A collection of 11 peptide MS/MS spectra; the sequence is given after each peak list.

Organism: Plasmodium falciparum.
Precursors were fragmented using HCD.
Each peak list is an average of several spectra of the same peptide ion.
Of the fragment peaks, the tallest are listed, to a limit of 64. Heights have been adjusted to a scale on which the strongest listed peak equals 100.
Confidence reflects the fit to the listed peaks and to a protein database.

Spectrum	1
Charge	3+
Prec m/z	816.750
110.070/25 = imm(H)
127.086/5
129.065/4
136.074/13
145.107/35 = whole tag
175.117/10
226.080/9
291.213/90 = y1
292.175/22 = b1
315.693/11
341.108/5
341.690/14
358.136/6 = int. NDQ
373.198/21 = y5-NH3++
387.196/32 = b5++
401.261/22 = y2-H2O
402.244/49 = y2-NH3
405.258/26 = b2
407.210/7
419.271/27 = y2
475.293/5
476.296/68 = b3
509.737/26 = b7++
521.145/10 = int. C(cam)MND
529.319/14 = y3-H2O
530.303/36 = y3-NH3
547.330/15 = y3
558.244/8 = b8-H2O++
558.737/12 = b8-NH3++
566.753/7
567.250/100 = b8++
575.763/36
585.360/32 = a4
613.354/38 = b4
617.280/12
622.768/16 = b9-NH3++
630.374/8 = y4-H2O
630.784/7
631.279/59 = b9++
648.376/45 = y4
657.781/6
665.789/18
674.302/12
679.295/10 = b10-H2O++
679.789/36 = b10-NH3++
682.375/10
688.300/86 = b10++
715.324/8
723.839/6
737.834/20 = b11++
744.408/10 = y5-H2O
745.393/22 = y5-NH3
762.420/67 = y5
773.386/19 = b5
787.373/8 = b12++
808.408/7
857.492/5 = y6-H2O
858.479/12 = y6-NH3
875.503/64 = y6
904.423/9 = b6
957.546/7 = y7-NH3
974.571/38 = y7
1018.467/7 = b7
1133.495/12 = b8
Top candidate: (itraq4)-FIAHC(cam)MNDQNVVINTQQK(itraq4)
Certainty: 99%
Explained intensity: 86%
Cleavages seen: 17 of 17
Residues the ladder does not order: none

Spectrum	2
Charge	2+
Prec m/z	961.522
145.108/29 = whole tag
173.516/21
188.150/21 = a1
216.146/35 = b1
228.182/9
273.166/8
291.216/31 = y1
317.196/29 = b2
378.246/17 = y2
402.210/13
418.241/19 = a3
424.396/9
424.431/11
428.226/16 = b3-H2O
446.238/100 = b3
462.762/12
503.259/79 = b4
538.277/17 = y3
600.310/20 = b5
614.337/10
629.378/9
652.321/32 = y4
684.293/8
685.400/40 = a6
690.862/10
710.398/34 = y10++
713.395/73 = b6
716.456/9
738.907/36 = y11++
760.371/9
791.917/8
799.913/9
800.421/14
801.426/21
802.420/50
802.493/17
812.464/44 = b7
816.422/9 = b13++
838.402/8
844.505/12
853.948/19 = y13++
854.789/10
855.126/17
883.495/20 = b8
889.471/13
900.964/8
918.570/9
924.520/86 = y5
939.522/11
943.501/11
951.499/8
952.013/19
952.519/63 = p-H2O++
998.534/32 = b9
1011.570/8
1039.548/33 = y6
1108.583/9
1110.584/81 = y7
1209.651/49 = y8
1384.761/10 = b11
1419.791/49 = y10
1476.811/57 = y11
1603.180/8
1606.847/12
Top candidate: (itraq4)-ATEGPIVADK(itraq4)NC(cam)SK(itraq4)
Certainty: 99%
Explained intensity: 74%
Cleavages seen: 13 of 13
Residues the ladder does not order: none

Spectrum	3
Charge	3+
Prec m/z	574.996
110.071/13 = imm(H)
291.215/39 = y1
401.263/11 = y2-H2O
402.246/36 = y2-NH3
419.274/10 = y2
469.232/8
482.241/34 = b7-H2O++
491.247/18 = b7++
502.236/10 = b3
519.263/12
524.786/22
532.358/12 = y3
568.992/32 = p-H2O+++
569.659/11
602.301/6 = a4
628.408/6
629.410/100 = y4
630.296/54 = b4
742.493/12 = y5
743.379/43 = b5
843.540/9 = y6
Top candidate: (itraq4)-ENNQIHTLPIQK(itraq4)
Certainty: 99%
Explained intensity: 88%
Cleavages seen: 9 of 11
Residues the ladder does not order: E1-N3

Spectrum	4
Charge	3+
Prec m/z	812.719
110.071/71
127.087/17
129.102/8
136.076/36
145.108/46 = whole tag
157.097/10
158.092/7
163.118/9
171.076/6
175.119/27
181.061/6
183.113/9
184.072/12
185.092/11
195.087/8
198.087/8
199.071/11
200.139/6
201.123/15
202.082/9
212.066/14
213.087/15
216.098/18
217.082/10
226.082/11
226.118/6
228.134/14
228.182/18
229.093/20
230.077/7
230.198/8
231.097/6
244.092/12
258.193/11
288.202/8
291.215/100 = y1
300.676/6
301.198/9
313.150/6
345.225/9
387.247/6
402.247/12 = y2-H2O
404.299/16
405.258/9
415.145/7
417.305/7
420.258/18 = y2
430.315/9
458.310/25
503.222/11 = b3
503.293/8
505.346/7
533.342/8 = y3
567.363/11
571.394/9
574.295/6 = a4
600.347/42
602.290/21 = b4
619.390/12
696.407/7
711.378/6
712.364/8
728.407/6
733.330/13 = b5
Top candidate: (itraq4)-EDNVMINEENNVNEDIEK(itraq4)
Certainty: 90%
Explained intensity: 25%
Cleavages seen: 6 of 17
Residues the ladder does not order: E1-N3, I6-D15

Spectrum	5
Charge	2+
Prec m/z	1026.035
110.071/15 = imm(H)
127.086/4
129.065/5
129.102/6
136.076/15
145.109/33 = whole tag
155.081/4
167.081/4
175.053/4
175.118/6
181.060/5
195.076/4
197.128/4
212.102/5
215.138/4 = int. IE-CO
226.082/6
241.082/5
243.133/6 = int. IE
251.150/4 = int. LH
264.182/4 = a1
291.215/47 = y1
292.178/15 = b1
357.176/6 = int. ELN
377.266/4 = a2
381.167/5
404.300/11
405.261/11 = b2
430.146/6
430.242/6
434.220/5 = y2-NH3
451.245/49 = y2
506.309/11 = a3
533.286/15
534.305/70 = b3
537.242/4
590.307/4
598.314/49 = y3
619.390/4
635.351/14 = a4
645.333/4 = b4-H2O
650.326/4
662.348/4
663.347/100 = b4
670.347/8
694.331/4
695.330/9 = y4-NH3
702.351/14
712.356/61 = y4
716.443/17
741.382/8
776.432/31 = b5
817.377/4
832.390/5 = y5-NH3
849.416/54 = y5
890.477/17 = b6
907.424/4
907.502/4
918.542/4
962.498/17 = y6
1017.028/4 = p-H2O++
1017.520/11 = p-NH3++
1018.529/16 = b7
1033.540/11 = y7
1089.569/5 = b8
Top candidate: (itraq4)-FIEELNQALHNFC(cam)K(itraq4)
Certainty: 99%
Explained intensity: 77%
Cleavages seen: 13 of 13
Residues the ladder does not order: none

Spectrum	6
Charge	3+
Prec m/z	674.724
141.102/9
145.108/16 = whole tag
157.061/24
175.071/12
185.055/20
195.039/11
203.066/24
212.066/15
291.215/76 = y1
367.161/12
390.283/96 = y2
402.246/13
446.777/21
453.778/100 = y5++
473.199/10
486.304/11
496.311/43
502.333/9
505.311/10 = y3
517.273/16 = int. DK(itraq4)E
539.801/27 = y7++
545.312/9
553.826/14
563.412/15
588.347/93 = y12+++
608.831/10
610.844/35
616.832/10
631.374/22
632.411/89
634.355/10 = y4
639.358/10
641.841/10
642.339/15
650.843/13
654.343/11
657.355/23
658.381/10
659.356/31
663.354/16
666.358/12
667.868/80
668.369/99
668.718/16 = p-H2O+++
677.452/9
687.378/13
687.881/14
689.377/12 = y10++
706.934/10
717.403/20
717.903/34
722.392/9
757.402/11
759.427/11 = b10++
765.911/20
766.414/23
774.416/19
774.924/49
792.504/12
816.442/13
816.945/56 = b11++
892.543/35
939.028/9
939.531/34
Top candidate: (itraq4)-DK(itraq4)LLGEGDK(itraq4)EDVK(itraq4)
Certainty: 99%
Explained intensity: 33%
Cleavages seen: 8 of 12
Residues the ladder does not order: K2-L3, L4-E6, G7-D8

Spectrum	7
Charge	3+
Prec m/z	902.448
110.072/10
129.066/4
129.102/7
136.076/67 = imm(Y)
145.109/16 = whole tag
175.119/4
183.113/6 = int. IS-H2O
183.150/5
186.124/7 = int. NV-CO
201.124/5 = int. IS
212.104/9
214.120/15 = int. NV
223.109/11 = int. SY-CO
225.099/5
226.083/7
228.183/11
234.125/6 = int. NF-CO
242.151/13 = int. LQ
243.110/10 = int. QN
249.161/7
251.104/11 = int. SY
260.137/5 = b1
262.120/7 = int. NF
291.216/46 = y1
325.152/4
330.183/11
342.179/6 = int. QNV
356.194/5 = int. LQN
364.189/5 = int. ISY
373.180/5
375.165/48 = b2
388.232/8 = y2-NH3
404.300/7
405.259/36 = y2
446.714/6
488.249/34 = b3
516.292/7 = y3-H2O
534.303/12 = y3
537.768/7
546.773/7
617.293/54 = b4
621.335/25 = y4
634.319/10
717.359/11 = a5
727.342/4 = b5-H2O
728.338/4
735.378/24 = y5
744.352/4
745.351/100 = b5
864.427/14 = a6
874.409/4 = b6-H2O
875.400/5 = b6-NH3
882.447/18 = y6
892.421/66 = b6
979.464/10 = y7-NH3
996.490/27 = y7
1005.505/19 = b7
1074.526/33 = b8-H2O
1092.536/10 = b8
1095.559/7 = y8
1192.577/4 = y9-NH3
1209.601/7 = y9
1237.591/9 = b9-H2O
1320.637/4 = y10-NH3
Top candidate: (itraq4)-DDIEQFISYLQNVNFNSENK(itraq4)
Certainty: 99%
Explained intensity: 86%
Cleavages seen: 17 of 19
Residues the ladder does not order: Y9-Q11

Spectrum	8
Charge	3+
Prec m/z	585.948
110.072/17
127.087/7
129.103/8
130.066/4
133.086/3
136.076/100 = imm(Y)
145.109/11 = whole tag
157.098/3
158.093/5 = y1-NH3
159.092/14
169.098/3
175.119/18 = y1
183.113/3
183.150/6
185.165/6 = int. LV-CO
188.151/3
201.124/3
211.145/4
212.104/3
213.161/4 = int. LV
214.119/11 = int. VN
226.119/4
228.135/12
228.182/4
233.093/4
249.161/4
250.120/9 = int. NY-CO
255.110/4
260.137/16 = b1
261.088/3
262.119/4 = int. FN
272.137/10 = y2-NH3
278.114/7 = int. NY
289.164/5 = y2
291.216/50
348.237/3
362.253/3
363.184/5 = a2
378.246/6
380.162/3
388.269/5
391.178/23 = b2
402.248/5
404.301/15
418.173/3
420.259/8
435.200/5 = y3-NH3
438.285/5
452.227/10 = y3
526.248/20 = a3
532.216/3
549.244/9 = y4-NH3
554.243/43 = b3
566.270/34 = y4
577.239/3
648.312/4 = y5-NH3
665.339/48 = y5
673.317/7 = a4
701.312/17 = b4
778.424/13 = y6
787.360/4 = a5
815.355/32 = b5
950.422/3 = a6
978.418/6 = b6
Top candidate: (itraq4)-DMYFNYLVNYNR
Certainty: 99%
Explained intensity: 69%
Cleavages seen: 11 of 11
Residues the ladder does not order: none

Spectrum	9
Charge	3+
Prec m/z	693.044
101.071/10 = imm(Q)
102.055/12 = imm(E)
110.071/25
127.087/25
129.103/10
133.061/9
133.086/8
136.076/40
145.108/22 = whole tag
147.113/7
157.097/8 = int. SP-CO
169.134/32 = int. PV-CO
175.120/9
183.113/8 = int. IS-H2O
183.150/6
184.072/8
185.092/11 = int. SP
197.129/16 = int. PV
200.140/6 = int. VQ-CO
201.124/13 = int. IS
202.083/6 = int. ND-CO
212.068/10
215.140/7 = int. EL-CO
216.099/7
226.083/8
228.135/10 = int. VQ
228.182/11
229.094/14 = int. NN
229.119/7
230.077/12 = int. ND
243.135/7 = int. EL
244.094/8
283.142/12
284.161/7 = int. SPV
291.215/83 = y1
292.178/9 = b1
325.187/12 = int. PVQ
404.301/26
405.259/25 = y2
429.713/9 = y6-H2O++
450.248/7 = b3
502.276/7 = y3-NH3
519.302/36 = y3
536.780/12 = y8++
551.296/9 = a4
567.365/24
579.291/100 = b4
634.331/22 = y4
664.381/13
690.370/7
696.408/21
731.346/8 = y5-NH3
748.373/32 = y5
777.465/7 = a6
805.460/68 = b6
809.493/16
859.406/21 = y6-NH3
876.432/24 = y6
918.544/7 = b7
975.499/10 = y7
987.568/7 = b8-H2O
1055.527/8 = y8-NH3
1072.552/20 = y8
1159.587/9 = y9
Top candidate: (itraq4)-FTGELIISPVQNDNNK(itraq4)
Certainty: 99%
Explained intensity: 70%
Cleavages seen: 13 of 15
Residues the ladder does not order: T2-G3

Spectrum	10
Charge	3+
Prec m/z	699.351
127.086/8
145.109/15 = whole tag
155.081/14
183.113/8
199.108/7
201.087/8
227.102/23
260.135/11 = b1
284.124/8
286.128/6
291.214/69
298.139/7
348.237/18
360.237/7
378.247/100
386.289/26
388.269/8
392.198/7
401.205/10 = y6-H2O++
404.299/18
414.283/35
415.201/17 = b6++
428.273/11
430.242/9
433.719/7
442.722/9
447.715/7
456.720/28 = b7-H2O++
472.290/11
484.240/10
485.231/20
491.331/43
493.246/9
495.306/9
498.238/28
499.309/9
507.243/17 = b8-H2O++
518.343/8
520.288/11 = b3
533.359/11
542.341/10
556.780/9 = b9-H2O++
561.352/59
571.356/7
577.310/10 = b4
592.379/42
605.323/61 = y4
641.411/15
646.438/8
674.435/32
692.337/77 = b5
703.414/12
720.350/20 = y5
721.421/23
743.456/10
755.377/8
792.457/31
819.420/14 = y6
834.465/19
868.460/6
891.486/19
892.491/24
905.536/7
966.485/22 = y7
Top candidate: (itraq4)-DFLGDHTTVFVDWLMR
Certainty: 99%
Explained intensity: 26%
Cleavages seen: 9 of 15
Residues the ladder does not order: F2-L3, T7-V9, W13-R16

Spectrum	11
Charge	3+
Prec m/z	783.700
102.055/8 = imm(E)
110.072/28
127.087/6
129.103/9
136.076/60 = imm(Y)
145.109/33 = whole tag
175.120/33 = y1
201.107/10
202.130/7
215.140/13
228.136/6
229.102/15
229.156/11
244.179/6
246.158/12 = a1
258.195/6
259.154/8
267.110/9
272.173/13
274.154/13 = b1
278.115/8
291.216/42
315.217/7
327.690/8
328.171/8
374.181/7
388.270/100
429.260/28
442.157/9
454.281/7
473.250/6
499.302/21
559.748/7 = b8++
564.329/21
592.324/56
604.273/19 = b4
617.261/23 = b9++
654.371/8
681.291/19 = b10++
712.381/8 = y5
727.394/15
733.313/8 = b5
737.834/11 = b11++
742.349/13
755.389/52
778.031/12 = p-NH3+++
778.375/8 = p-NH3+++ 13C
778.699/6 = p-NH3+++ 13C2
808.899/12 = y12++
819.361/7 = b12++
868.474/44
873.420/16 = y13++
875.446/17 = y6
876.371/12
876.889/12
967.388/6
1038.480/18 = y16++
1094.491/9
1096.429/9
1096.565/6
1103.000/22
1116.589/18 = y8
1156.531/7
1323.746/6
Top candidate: (itraq4)-ETNDENRDDQIYNYFLR
Certainty: 99%
Explained intensity: 35%
Cleavages seen: 9 of 16
Residues the ladder does not order: T2-D4, N6-D8, N13-L16